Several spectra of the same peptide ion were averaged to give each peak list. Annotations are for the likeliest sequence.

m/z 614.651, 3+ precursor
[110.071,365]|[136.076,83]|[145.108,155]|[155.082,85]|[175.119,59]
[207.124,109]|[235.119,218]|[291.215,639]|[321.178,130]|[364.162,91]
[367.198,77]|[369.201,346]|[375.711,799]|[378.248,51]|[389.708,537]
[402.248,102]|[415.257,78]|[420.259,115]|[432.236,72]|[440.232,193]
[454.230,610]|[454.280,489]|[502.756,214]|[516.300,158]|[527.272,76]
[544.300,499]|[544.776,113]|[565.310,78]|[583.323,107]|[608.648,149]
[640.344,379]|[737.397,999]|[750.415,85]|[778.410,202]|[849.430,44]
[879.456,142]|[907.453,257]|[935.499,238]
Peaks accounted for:
  291.215 y1 +K(+144.10)
  454.280 y2 +Y
  583.323 y3 +E
  640.344 y4 +G
  737.397 y5 +P
  369.201 y5++
  935.499 y7 +PT
  415.257 b2 +(+144.10)-RN
  544.300 b3 +E
  321.178 b4++ +P
  778.410 b5 +H
  389.708 b5++
  907.453 b6 +E
  454.230 b6++
  502.756 b7++ +P
  565.310 y3-H2O
  527.272 b3-NH3
  516.300 a3
  750.415 a5
  879.456 a6
  608.648 precursor-H2O+++
  155.082 internal PG
  207.124 internal PH-CO
  235.119 internal PH
  364.162 internal EPH
  110.071 imm. H
  136.076 imm. Y
  145.108 intact tag
Interpretation: (+144.10)-RNEPHEPTPGEYK(+144.10)
How sure: firm, 99%
Mods: an iTRAQ 4-plex tag on the N-terminus and an iTRAQ 4-plex tag on K13 | Elemental formula: C75[13C]6H124N22[15N]2O25 | Intensity explained: 82% | Cleavages seen: 11 of 12

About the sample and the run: Sample origin: Plasmodium falciparum. For these spectra the fragmentation method was HCD.